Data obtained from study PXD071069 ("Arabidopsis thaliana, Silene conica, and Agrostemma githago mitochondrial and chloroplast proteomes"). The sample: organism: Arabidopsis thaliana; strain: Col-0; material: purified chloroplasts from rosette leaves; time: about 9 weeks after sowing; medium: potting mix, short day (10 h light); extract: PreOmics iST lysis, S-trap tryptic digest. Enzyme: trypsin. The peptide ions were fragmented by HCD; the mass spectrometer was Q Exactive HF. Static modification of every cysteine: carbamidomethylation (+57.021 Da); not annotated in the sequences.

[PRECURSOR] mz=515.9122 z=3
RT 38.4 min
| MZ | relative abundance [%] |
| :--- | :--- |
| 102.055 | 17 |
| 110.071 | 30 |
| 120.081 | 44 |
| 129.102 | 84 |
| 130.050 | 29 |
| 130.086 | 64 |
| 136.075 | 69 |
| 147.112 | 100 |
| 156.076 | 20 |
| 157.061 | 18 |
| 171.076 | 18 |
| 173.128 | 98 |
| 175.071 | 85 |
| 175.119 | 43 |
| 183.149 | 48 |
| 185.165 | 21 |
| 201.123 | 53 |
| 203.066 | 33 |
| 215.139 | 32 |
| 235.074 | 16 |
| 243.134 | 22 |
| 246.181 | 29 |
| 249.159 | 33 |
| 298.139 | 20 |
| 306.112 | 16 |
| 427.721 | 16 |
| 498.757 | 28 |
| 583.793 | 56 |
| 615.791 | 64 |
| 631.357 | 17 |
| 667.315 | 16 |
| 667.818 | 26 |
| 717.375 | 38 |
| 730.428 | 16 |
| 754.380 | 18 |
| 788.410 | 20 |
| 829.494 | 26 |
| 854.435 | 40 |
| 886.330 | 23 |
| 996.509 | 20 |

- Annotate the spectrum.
  147.112 = y1, 246.181 = y2, 173.128 = y3^2, 717.375 = y7, 854.435 = y8, 427.721 = y8^2, 996.509 = y10, 498.757 = y10^2, 615.791 = y12^2, 203.066 = b2, 129.102 = y1-18, 130.086 = y1-17, 583.793 = y12-64^2, 298.139 = b3-18, 175.071 = a2, 201.123 = int(SL), 235.074 = int(SM[Oxidation]), 306.112 = int(SM[Oxidation]A), 102.055 = E immonium, 110.071 = H immonium

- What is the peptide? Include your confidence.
  DSLSM[Oxidation]AAHADGEVVK, 99%

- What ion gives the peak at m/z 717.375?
  m/z 717.375 is identified as y7, representing the last 7 residues (ADGEVVK), charge 1+.

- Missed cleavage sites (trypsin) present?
  No site was missed.

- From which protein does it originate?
  Probable phosphoribosylformylglycinamidine synthase, chloroplastic/mitochondrial (At1g74260, Q9M8D3, Arabidopsis thaliana), residues 884 to 898 (other genes whose proteins hold it: 4).

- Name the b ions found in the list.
  b2.